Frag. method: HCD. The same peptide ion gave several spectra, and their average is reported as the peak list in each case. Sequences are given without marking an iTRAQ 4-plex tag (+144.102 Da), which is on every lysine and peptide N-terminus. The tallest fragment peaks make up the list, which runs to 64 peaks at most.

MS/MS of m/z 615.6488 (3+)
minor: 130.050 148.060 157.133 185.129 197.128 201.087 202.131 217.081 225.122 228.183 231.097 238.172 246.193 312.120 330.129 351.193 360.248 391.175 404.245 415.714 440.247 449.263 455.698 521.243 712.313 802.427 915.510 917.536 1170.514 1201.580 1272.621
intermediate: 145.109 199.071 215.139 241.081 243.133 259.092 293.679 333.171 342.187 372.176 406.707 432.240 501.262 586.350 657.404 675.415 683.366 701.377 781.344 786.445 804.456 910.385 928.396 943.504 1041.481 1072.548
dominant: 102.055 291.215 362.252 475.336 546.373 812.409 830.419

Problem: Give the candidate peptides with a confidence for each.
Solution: GMVS(+79.97)LSEIEEALAK [confident, 99%]

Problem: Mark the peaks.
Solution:
| m/z | ion |
|---|---|
| 102.055 | imm E |
| 145.109 | tag ion |
| 157.133 | internal AL-CO |
| 185.129 | internal AL |
| 199.071 | internal SE-H2O |
| 201.087 | internal EA |
| 202.131 | b1 |
| 215.139 | internal EI-CO |
| 217.081 | internal SE |
| 225.122 | internal EI-H2O |
| 231.097 | internal EE-CO |
| 238.172 | y3²⁺ |
| 241.081 | internal EE-H2O |
| 243.133 | internal EI |
| 259.092 | internal EE |
| 291.215 | y1 |
| 312.120 | internal EEA-H2O |
| 330.129 | internal EEA |
| 333.171 | b2 |
| 362.252 | y2 |
| 372.176 | internal EIE |
| 404.245 | a3 |
| 432.240 | b3 |
| 475.336 | y3 |
| 501.262 | b4-H3PO4 |
| 546.373 | y4 |
| 657.404 | y5-H2O |
| 675.415 | y5 |
| 701.377 | b6-H3PO4 |
| 781.344 | b6-H2O |
| 786.445 | y6-H2O |
| 804.456 | y6 |
| 830.419 | b7-H3PO4 |
| 910.385 | b7-H2O |
| 917.536 | y7 |
| 928.396 | b7 |
| 943.504 | b8-H3PO4 |
| 1041.481 | b8 |
| 1072.548 | b9-H3PO4 |
| 1170.514 | b9 |
| 1201.580 | b10-H3PO4 |
| 1272.621 | b11-H3PO4 |

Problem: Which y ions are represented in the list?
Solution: y1, y2, y3, y4, y5, y6 and y7.

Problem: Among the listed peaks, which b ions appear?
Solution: b1, b2, b3, b7, b8 and b9.

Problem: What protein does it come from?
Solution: Microtubule-associated protein 4 (Map4, P27546), residues 378 to 391.